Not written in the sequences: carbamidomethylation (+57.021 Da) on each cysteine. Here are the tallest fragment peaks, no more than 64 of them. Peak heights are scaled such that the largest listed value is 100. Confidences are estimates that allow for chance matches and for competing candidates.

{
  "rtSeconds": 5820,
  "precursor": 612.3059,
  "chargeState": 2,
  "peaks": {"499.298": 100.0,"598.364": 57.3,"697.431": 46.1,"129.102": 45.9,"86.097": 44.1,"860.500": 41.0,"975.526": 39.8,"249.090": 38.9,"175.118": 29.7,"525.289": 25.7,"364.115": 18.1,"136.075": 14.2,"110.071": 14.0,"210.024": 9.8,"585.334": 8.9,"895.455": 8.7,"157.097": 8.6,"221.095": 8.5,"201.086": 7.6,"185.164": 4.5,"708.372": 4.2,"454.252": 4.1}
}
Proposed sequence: M(+15.99)TDYVVPAGVR (prob. 99%)
Molecular formula: C53H86N14O17S
Share of listed intensity explained: 77%
Bond coverage: 6 of 10
What each peak is: 129.10 int. GV-CO, 136.08 immonium Y, 157.10 int. GV, 175.12 y(1), 221.10 a(2), 249.09 b(2), 364.12 b(3), 499.30 y(5), 598.36 y(6), 697.43 y(7), 860.50 y(8), 975.53 y(9)

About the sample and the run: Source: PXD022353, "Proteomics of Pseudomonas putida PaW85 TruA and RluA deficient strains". The sample analysed here came from Pseudomonas putida KT2440. Recorded for this sample: strain: PaW85 (KT2440 isogenic); material: whole cells; genotype: truA deletion; medium: M9 glucose + casamino acids; time: mid-log phase. The proteins underwent trypsin digestion. The data come from LTQ Orbitrap XL.